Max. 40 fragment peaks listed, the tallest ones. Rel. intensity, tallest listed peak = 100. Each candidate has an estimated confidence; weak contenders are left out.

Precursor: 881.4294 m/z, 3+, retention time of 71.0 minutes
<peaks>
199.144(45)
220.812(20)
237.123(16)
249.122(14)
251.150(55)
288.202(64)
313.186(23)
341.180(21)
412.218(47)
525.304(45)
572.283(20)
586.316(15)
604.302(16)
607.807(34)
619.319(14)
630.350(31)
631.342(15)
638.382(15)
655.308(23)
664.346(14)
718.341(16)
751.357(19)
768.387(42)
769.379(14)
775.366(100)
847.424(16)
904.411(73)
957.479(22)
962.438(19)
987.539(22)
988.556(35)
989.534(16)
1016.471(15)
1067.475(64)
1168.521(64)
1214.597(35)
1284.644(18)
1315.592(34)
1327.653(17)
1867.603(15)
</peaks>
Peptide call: VVTEKSPTDWALFTYEGNSNDIR
ID confidence: high, 99%
Other contenders: nothing close
PTMs: none
Elemental formula: C117H176N30O40
Calculated monoisotopic mass: 2641.2660 Da
Error: +0.1 ppm
Matched intensity: 53%
Bond coverage: 12 of 22
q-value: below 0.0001
Peak labels: y2 288.20; y5 604.30; y6 718.34; y7 775.37; y8 904.41; y9 1067.48; y10 1168.52; y11 1315.59; b2 199.14; b9 957.48; b10^2+ 572.28; b11 1214.60; b11^2+ 607.81; b12^2+ 664.35; internal-FT 249.12; internal-KSP 313.19

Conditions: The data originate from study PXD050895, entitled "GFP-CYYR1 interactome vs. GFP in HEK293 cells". The sample was obtained from Homo sapiens. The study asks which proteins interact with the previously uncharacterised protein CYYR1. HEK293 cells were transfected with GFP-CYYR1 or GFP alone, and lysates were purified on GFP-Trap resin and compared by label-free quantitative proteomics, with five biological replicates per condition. Conditions of this sample: strain: HEK293; material: cell lysate; extract: GFP-Trap affinity pull-down. Digest: trypsin. Acquisition: HCD on Q Exactive HF-X.